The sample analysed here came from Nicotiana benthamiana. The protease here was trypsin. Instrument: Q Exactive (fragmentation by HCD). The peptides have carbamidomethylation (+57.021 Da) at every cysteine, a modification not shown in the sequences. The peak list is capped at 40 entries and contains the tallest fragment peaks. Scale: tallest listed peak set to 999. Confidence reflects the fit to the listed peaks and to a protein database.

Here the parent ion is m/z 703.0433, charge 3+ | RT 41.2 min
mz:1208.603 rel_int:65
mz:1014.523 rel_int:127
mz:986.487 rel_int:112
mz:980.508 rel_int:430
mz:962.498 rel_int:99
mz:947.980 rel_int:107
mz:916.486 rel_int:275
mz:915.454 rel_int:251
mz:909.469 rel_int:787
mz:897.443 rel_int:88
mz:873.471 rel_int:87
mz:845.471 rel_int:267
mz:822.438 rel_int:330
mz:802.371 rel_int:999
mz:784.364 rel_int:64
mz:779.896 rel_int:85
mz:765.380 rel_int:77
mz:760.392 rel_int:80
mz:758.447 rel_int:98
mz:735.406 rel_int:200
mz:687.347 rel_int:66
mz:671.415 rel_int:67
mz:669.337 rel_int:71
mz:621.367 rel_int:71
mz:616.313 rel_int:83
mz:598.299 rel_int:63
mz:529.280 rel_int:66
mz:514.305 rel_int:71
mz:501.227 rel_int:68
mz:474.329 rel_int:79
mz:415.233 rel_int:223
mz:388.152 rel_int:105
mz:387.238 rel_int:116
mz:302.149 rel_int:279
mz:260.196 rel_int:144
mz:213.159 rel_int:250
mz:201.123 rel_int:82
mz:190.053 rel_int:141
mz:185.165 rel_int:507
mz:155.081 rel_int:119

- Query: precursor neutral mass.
  2106.108 Da, calculated as (m/z − 1.00728) × 3.

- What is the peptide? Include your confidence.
  VLPGFLGGSADLASSNM[+15.9949]TLLK [confident, 99%]

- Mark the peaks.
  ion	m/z
y8	909.469
a2	185.165
y9	980.508
y7	822.438
internal-PGF	302.149
y8-CH4SO	845.471
b2	213.159
internal-LPGF	415.233
y6	735.406
y2	260.196
b11	1014.523
internal-PG	155.081
y19^2+	947.980
y9-H2O	962.498
y4	474.329
y5	621.367
b5	514.305
internal-PGFLGG	529.280

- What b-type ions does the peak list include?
  b2, b5 and b11.

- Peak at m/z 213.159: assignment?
  Peak at m/z 213.159, assigned b2: the first 2 residues (VL), charge 1+.

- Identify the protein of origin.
  transketolase (LOC104229284, A0A1U7X152, Nicotiana sylvestris), residues 449 to 469.

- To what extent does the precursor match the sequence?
  m/z calculated: 703.0416. Resulting error: +2.4 ppm.